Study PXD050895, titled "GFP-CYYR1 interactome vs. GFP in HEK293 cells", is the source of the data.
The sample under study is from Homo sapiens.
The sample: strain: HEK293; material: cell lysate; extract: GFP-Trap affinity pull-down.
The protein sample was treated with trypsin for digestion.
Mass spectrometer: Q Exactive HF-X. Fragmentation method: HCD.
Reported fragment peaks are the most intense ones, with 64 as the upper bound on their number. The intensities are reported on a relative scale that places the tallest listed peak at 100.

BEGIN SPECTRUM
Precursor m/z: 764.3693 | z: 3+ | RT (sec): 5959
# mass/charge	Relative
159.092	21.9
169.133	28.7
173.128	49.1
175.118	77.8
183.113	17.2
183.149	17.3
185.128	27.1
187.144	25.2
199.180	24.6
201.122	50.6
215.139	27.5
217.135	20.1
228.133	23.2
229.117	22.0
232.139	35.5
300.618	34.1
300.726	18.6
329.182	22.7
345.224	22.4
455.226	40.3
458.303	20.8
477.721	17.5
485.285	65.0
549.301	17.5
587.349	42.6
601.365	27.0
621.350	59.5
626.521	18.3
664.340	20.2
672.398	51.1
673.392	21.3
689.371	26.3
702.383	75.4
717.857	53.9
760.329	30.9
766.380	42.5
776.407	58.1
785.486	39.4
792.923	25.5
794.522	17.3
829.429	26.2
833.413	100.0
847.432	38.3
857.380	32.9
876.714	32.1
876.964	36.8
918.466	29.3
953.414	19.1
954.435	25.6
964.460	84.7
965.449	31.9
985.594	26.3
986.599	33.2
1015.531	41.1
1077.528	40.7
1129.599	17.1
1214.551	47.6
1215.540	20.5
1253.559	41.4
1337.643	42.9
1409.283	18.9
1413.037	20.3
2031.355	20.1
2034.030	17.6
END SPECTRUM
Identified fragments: y1 +R (175.118); y2 +G (232.139); y3 +L (345.224); y4 +L (458.303); y5 +E (587.349); y6 +D (702.383); y7 +M (833.413); y8 +M (964.460); y9 +L (1077.528); y11 +PY (1337.643); y12(2+) +P (717.857); y13(2+) +P (766.380); b2 +LS (201.122); b7 (760.329); b8 +P (857.380); b9 +P (954.435); b11 +PY (1214.551); b2-H2O (183.113); a2 (173.128); int(EV) (229.117); int(PPPY) (455.226)
Sequence: LSSEVEDPPPYLMMDELLGR - 0.99
Modified residues: none
Monoisotopic mass: 2290.0861 Da
Share of listed intensity explained: 44%
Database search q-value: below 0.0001
From protein: Mitochondrial tRNA methylthiotransferase CDK5RAP1 (CDK5RAP1, Q96SZ6)
Protein positions: 79-98
Order taken from the database: L1-S2, S3-D7, P10-Y11